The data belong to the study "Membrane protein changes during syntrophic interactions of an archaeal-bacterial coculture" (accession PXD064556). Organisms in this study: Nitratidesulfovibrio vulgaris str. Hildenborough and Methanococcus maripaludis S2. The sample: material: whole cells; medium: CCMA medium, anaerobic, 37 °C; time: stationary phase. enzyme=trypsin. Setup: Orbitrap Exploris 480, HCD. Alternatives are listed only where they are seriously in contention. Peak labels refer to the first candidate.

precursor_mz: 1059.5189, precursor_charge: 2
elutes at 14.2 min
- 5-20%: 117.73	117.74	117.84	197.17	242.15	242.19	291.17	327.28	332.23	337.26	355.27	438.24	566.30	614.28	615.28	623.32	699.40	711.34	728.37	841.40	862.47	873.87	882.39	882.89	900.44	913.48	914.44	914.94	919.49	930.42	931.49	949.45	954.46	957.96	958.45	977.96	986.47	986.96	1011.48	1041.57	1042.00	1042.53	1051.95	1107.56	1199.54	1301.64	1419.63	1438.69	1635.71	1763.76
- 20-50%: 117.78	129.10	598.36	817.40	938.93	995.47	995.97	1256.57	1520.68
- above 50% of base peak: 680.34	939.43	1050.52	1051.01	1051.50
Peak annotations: y1-H2O (129.10) | internal IQ (242.15) | b2 (242.19) | y3 (291.17) | a3 (327.28) | b3-H2O (337.26) | b3 (355.27) | y4 (438.24) | y6 (566.30) | b5 (598.36) | y7 (623.32) | y8 (680.34) | b6 (699.40) | b13-NH3++ (711.34) | y9 (817.40) | b7 (862.47) | y18-NH3++ (873.87) | y18++ (882.39) | y18++ isotope (882.89) | b18++ (914.44) | b18++ isotope (914.94) | b8 (919.49) | y19-NH3++ (930.42) | y19++ (938.93) | y19++ isotope (939.43) | b19-NH3++ (949.45) | y10 (954.46) | b19++ (957.96) | b19++ isotope (958.45) | b20-NH3++ (977.96) | b20++ (986.47) | y20-NH3++ (986.96) | y20++ (995.47) | y20++ isotope (995.97) | y11 (1011.48) | precursor-H2O++ (1050.52) | precursor-NH3++ (1051.01) | b10 (1107.56) | y13 (1199.54) | y14 (1256.57) | b12 (1301.64) | y15 (1419.63) | b13 (1438.69) | y16 (1520.68) | y17 (1635.71) | y18 (1763.76)
Peptide matches: {"KIIQDTYGGMGHHGGGAFSGK": "99%"}
Mods: none
Precursor mass error: +5.7 ppm
Share of listed intensity explained: 79%
Bond coverage: 18 of 20
Protein's organism: Nitratidesulfovibrio vulgaris
Measured neutral mass: 2117.023 Da